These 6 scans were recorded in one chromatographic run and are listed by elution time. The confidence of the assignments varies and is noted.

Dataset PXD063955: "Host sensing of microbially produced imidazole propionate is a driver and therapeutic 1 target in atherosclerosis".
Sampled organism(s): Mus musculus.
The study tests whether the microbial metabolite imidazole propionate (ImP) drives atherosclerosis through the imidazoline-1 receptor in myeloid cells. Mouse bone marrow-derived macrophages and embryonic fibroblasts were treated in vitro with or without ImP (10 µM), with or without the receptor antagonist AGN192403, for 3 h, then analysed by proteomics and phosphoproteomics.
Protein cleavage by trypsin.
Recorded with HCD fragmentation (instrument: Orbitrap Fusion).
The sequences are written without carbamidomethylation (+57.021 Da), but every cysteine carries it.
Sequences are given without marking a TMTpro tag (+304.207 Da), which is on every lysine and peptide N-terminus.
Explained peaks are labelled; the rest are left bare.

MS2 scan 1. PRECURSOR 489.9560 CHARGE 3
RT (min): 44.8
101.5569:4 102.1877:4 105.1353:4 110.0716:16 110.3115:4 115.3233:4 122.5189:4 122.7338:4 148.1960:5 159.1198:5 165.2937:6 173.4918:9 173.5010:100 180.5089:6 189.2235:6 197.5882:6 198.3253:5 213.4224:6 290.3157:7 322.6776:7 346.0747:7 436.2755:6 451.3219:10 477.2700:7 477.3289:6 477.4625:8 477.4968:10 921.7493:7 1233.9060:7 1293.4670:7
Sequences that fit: unidentified

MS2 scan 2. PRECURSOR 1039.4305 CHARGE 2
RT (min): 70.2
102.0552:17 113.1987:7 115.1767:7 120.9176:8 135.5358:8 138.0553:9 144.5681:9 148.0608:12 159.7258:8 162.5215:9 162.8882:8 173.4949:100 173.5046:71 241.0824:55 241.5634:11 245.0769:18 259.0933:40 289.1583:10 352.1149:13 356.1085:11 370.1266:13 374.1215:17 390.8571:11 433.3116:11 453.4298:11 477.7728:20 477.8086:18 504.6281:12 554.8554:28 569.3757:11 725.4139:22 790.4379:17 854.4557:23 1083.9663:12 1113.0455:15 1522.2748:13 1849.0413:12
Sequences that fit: no confident match

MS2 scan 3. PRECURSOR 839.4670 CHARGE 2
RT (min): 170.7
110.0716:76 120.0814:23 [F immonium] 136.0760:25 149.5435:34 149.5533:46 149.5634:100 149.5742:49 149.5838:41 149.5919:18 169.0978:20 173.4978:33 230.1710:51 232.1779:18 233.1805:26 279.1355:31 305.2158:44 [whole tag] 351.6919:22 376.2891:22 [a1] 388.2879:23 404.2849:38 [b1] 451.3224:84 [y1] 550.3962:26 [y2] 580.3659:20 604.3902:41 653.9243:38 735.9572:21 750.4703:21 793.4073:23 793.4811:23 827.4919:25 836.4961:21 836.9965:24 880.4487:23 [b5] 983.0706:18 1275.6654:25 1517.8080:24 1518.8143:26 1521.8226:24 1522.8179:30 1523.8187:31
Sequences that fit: {"VTMEDTFVK": "30%", "something else": "70%"}

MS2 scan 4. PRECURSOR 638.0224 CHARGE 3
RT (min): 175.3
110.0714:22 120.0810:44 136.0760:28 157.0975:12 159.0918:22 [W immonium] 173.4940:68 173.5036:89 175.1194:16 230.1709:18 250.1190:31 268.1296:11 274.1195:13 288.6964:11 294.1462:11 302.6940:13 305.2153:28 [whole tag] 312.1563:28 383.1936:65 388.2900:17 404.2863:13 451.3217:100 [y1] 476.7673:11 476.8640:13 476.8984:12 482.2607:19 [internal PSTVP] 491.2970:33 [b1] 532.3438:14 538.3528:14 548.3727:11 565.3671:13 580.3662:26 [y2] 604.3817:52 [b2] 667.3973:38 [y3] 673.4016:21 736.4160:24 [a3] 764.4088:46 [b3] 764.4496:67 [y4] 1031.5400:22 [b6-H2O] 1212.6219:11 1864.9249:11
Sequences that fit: {"WLCPSTVPSEK": "99%"}
Modifications: only the fixed ones; Elemental formula: C74[13C]14H140N16[15N]4O24S

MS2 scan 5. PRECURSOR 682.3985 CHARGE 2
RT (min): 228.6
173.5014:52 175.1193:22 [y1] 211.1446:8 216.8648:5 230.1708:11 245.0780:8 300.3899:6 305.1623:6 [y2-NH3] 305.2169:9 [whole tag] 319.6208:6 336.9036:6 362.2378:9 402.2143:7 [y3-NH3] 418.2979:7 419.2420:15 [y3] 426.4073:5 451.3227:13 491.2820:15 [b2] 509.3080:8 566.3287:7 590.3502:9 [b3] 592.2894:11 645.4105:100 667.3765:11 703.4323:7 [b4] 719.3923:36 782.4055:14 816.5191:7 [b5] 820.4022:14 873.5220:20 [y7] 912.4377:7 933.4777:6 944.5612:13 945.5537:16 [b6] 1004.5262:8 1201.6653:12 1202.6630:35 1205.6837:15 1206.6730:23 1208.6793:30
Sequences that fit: {"ADVLLEPFR": "85%", "something else": "15%"}
Modifications: only the fixed ones; Elemental formula: C57[13C]7H103N13[15N]2O17

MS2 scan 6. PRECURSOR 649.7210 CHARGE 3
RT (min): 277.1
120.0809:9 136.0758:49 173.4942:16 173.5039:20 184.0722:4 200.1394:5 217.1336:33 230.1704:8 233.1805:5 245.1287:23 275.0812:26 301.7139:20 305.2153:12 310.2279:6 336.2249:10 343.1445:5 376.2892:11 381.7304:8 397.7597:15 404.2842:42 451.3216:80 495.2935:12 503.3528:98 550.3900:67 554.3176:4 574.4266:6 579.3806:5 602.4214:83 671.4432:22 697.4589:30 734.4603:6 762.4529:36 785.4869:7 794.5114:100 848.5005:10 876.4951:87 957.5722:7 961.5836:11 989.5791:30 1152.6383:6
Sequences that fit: unknown
Some peaks fit a peptide that may have been co-isolated: VVVCNLYPFVK (3+), giving y1 (451.3216), b2 (503.3528), y2 (550.3900), b3 (602.4214), y3 (697.4589), b4 (762.4529), y4 (794.5114), b5 (876.4951), y5 (957.5722), b6 (989.5791), b7 (1152.6383)